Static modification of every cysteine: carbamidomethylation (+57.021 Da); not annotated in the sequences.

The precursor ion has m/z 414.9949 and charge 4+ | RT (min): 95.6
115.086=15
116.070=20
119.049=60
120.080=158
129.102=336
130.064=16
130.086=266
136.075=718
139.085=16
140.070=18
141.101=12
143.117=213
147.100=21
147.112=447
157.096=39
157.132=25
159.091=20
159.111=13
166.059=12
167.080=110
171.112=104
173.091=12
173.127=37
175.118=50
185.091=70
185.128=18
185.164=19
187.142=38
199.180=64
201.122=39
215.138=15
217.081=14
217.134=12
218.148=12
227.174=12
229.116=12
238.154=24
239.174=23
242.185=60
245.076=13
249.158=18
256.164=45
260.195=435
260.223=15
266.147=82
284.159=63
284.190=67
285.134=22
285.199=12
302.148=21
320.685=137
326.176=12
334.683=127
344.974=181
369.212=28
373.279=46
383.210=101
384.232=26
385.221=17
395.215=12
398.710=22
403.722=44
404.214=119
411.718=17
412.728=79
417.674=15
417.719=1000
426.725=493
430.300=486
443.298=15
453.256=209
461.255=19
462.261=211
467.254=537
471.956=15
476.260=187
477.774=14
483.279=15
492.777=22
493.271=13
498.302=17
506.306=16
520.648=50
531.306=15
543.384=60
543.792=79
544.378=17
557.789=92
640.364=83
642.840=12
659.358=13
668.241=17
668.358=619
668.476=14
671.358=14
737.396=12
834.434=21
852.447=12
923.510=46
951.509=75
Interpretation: GGLRFHPSVYLGIIK
P(correct): 99%
Modifications: none
Calculated mass: 1655.9511 Da
Precursor mass error: -0.4 ppm
Explained intensity: 77%
Backbone bonds with an ion: 11 of 14
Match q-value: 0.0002
Observed mass: 1655.950 Da
Residues the ladder does not order: G1-R4
Peak annotations:
417.719 → b8-H2O²⁺
136.075 → immonium Y
668.358 → b6
467.254 → b9-H2O²⁺
426.725 → b8²⁺
430.300 → y4
147.112 → y1
260.195 → y2
129.102 → y1-H2O
130.086 → y1-NH3
143.117 → internal GL-CO
476.260 → b9²⁺
120.080 → immonium F
334.683 → b6²⁺
167.080 → internal PS-H2O
171.112 → internal GL
383.210 → b7²⁺
557.789 → b10²⁺
640.364 → a6
266.147 → internal PSV-H2O
951.509 → b9
185.091 → internal PS
199.180 → internal II-CO
284.159 → internal PSV
242.185 → y2-H2O
543.384 → y5
373.279 → y3
923.510 → a9
157.096 → internal PS-CO
187.142 → y3²⁺
384.232 → b4
285.134 → internal FH
834.434 → b8-H2O
531.306 → b5
852.447 → b8
642.840 → b12²⁺
227.174 → internal II

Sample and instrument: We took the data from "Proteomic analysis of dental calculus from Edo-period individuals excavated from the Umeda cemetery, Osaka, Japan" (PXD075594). Peptides were produced with trypsin as the protease. Run on Q Exactive Plus, fragmented with HCD.